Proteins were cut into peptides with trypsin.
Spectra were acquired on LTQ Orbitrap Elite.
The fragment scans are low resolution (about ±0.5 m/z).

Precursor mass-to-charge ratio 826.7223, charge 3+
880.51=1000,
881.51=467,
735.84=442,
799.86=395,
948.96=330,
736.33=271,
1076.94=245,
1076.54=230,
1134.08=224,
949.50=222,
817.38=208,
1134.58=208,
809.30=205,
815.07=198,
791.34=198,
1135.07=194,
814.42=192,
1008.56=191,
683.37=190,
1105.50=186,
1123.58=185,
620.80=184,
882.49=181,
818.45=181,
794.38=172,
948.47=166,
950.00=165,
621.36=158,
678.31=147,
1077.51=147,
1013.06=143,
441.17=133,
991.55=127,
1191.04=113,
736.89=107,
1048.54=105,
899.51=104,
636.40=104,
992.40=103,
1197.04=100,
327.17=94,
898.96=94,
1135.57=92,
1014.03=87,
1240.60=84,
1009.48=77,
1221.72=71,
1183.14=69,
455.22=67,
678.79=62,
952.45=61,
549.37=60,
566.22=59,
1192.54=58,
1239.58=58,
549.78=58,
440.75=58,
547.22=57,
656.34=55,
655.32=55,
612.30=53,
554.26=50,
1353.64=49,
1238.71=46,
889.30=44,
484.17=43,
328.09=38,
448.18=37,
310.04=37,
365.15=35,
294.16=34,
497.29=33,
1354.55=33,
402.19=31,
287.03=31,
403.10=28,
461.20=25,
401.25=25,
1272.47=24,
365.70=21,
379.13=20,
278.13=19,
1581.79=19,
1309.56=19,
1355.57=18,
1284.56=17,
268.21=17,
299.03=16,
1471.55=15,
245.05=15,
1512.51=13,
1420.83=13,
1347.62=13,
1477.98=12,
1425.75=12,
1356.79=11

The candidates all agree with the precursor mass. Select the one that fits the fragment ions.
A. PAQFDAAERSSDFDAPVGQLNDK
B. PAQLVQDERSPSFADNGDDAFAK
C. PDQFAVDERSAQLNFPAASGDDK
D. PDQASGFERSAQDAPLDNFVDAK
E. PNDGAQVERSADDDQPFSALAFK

PNDGAQVERSADDDQPFSALAFK, labeled E.

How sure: very strong
Annotation: y2 294.16; b3-NH3 310.04; b3 327.17; y3 365.15; y8²⁺ 440.75; b5 455.22; y4-NH3 461.20; b9²⁺ 484.17; y5 549.37; b11-H2O²⁺ 554.26; b6-NH3 566.22; b12²⁺ 620.80; y6 636.40; b13²⁺ 678.31; b14²⁺ 735.84; b8-NH3 or y22³⁺ 794.38; b15²⁺ 799.86; y8 880.51; y8 isotope 881.51; y16²⁺ 898.96; y17²⁺ 948.47; b9-H2O 949.50; y9-NH3 991.55; y9 1008.56; y9 isotope 1009.48; y20²⁺ 1076.94; y10-H2O 1105.50; y10 1123.58; y21²⁺ 1134.08; y22²⁺ 1191.04; y11 1238.71; b12 1240.60; y12 1353.64; y12 isotope 1354.55